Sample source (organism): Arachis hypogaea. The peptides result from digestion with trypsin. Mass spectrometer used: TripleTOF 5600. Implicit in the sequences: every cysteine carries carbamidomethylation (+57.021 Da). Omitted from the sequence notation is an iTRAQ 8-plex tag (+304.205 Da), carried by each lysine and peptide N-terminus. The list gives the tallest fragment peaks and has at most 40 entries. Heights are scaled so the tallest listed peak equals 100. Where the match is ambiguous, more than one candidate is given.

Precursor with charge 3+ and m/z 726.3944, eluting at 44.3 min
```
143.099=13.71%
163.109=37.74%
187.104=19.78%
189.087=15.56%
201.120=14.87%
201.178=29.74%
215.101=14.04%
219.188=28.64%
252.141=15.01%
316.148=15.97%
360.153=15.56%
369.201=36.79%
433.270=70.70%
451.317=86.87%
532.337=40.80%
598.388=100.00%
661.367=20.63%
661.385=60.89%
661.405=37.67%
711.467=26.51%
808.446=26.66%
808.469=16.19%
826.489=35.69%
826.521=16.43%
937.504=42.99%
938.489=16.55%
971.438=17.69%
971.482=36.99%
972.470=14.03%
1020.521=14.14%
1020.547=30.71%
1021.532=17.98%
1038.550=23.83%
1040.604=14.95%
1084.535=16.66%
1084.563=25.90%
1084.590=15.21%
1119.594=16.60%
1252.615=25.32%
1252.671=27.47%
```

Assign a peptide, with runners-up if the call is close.
QVEFETVDVDLFK
Estimated probability: 0.99

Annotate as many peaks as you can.
- internal VD, 215.101
- internal TVD, 316.148
- b1, 433.270
- y1, 451.317
- b2, 532.337
- y2, 598.388
- b3, 661.385
- y3, 711.467
- b4, 808.446
- y4, 826.489
- b5, 937.504
- b6-H2O, 1020.521
- b6-NH3, 1021.532
- b6, 1038.550
- y6, 1040.604
- b7-H2O, 1119.594
- b8, 1252.615